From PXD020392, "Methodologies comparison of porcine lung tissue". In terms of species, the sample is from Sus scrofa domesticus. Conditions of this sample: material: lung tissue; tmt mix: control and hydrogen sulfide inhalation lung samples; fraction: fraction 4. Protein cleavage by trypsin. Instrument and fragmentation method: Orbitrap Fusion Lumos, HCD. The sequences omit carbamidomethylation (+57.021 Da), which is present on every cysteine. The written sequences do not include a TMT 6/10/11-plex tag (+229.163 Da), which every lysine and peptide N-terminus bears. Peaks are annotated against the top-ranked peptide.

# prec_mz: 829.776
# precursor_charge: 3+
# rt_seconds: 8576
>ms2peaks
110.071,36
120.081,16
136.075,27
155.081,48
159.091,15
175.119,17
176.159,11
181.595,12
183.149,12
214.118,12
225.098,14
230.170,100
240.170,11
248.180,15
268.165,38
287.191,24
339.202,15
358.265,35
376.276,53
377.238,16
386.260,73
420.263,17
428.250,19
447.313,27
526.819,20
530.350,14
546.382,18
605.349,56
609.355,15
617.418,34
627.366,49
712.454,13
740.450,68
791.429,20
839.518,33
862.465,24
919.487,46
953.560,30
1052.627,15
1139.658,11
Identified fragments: y5 at 428.250; y8 at 791.429; b1 at 287.191; b2 at 386.260; b5 at 627.366; b6 at 740.450; b7 at 839.518; b8 at 953.560; b9 at 1052.627; b10 at 1139.658; b5-18 at 609.355; a2 at 358.265; a6 at 712.454; internal PG at 155.081; internal VN at 214.118; internal SH at 225.098; internal PGL at 268.165; internal PGLA at 339.202; Imm-H at 110.071; Imm-Y at 136.075; whole tag at 230.170
Best candidate: GVPGSIVNVSSM[Oxidation]VSHVTYPGLAA
How sure: fairly high, 85%
Modifications: oxidation on M12
Chemical formula: C107[13C]4H180N27[15N]O34S
Calculated monoisotopic mass: 2486.3042 Da
Intensity explained: 62%
Backbone bonds with an ion: 10 of 22
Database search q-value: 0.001
Neutral mass: 2486.306 Da
Termini: one end was not made by the enzyme
Order not fixed by the main ion series: P3-S5, S11-H15, V16-Y18, P19-A23